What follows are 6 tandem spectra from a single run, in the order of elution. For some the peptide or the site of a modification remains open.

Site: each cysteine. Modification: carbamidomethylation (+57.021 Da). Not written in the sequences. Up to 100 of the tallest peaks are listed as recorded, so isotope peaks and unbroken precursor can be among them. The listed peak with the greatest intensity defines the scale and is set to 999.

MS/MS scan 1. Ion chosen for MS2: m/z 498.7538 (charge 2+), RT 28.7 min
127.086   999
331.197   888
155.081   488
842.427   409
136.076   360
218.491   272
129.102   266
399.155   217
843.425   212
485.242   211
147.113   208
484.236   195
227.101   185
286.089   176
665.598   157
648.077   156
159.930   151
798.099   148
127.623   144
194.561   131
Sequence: GPPEDGIPSK
ID confidence: probable, 90%
Other candidates: none in contention
Backbone bonds with an ion: 3 of 9; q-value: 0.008; Protein match: Uncharacterized protein (KXV57_003689, A0A8H4I6Y7); Order not shown by the fragments: G1-P2, P3-I7, P8-S9
Peak annotations:
147.113 → y1
331.197 → y3
842.427 → y8
155.081 → b2
129.102 → y1-H2O
127.086 → a2
227.101 → internal PE
843.425 → y8 M+1

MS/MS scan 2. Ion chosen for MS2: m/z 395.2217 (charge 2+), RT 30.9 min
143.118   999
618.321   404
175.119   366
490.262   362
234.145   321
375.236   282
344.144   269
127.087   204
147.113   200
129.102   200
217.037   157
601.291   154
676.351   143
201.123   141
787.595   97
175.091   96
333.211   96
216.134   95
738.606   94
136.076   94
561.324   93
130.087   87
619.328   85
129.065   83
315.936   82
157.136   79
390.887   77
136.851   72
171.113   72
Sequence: IDDLVSK
ID confidence: uncertain, 50%
Other candidates: LDDLVSK (uncertain, 50%)
Peak annotations (first sequence):
147.113 → y1
234.145 → y2
333.211 → y3
561.324 → y5
676.351 → y6
344.144 → b3
129.102 → y1-H2O
130.087 → y1-NH3
216.134 → y2-H2O
201.123 → a2

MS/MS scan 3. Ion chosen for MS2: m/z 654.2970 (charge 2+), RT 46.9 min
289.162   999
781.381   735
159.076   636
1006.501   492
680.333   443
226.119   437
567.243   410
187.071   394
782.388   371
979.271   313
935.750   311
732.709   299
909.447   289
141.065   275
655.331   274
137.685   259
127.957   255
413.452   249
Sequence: DADPQTLYDNR
ID confidence: secure, 99%
Other candidates: none in contention
Backbone bonds with an ion: 7 of 10; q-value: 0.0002; Protein match: asparagine--tRNA ligase (KXV57_008297, A0A229WI04); Order not shown by the fragments: D1-A2, Y8-D9, N10-R11
Peak annotations:
289.162 → y2
567.243 → y4
680.333 → y5
781.381 → y6
909.447 → y7
1006.501 → y8
187.071 → b2
159.076 → a2
226.119 → internal PQ
782.388 → y6 M+1

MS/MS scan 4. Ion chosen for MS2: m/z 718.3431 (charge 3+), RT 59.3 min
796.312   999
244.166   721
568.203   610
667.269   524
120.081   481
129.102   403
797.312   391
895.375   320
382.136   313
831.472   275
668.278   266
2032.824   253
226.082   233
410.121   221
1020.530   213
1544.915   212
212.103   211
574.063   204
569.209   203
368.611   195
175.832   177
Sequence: (+42.01)-SDHGEVEVENPSGAFQALPK
ID confidence: probable, 90%
Other candidates: none in contention
Backbone bonds with an ion: 7 of 19; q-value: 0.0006; Protein match: Ribosomal protein S5 (RPS5, A0A229Y2Z7); Order not shown by the fragments: S1-H3, G4-E5, E9-S12, G13-L18, P19-K20
Peak annotations:
244.166 → y2
831.472 → y8
382.136 → b3
568.203 → b5
667.269 → b6
796.312 → b7
895.375 → b8
129.102 → y1-H2O
212.103 → internal NP
120.081 → immonium F
569.209 → b5 M+1
668.278 → b6 M+1
797.312 → b7 M+1

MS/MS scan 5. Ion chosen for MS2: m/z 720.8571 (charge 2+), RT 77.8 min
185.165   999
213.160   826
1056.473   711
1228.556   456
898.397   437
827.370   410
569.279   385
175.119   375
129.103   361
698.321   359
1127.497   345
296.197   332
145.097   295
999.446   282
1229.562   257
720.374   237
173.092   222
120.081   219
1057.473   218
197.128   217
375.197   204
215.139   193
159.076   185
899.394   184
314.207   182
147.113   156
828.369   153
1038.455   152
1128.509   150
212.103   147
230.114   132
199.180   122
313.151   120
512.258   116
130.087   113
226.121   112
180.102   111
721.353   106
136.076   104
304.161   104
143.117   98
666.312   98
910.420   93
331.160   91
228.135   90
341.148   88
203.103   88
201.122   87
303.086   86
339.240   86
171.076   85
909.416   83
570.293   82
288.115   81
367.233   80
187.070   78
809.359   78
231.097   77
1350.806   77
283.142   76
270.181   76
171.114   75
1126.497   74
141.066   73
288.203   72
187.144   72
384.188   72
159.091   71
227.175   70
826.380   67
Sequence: VLTAGTAEEGHAER
ID confidence: secure, 99%
Other candidates: none in contention
Backbone bonds with an ion: 12 of 13; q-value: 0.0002; Protein match: Nephrocystin 3-like N-terminal domain-containing protein (KXV57_000471, A0A9P8N8D5); Order not shown by the fragments: V1-L2
Peak annotations:
175.119 → y1
304.161 → y2
375.197 → y3
512.258 → y4
569.279 → y5
698.321 → y6
827.370 → y7
898.397 → y8
999.446 → y9
1056.473 → y10
1127.497 → y11
1228.556 → y12
213.160 → b2
314.207 → b3
809.359 → y7-H2O
1038.455 → y10-H2O
296.197 → b3-H2O
367.233 → b4-H2O
185.165 → a2
141.066 → internal GT-H2O
145.097 → internal TA-CO
159.076 → internal GT
173.092 → internal TA
187.070 → internal EG
187.144 → internal LT-CO
197.128 → internal LT-H2O
212.103 → internal TAG-H2O
215.139 → internal LT
230.114 → internal TAG
331.160 → internal TAGT
828.369 → y7 M+1
899.394 → y8 M+1
1057.473 → y10 M+1
1128.509 → y11 M+1
1229.562 → y12 M+1

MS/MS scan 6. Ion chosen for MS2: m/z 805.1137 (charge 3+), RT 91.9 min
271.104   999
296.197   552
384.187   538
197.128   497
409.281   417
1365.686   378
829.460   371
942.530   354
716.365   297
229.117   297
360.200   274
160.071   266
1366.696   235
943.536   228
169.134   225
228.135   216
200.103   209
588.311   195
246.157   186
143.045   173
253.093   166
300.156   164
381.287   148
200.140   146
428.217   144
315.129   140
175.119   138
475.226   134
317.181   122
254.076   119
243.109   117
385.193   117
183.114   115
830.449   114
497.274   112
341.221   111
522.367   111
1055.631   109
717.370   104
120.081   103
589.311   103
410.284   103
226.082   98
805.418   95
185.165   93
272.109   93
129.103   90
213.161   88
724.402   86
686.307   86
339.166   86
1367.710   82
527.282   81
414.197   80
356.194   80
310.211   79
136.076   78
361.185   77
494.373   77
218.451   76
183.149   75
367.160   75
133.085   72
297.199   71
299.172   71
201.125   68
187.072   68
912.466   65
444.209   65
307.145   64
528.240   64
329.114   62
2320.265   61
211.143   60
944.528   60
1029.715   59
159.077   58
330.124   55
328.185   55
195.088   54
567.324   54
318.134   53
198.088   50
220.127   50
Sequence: LDAQVPVVLLPIQDLLNQHCK
ID confidence: probable, 90%
Other candidates: none in contention
Backbone bonds with an ion: 9 of 20; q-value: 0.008; Protein match: Class I hydrophobin C (rodC, Q4WBR8); Order not shown by the fragments: L1-D2, P6-L10, P11-D14, N17-Q18, C20-K21
Peak annotations:
307.145 → y2
444.209 → y3
686.307 → y5
912.466 → y7
1365.686 → y11
229.117 → b2
300.156 → b3
428.217 → b4
527.282 → b5
129.103 → y1-H2O
201.125 → a2
1366.696 → y11 M+1
1367.710 → y11 M+2

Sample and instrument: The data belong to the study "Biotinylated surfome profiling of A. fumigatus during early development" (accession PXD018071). The sample is from Aspergillus fumigatus CEA10. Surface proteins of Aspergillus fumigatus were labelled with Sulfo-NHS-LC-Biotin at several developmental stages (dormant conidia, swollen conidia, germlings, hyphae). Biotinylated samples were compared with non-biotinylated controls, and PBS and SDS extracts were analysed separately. Recorded for this sample: strain: CEA10; extract: SDS buffer extract. Proteins were digested with trypsin. Spectrometer: Q Exactive HF.